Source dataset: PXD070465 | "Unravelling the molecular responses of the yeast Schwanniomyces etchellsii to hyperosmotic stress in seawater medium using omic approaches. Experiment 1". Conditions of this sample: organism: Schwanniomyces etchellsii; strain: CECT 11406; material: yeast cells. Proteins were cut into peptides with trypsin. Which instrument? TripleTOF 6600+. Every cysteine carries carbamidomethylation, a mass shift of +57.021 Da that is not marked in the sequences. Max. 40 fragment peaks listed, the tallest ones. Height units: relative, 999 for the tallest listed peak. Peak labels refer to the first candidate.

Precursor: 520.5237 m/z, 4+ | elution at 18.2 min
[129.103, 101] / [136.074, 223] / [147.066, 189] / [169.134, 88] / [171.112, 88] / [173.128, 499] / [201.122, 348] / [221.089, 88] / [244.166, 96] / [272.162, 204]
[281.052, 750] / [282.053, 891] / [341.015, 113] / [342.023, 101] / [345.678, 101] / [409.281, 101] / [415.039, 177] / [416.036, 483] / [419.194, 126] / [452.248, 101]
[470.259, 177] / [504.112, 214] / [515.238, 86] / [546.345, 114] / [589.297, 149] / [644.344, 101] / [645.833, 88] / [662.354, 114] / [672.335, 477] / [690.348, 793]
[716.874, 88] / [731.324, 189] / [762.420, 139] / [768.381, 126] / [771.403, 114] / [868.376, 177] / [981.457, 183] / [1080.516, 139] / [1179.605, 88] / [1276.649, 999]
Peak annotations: y1-H2O 129.103, imm. Y 136.074, internal GI 171.112, a2 173.128, b2 201.122, a3 244.166, b3 272.162, internal IPVV 409.281, internal PTYG 419.194, b5-H2O 452.248, b5 470.259, y4 515.238, a7 662.354, b7-H2O 672.335, b7 690.348, y6 731.324, y7 868.376, y8 981.457, y9 1080.516, y10 1179.605, y11 1276.649
Call: SIAPTYGIPVVLHTDHCAK - 99%
Error: +1.8 ppm; Cleavages seen: 11 of 18; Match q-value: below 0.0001; Neutral mass: 2078.066 Da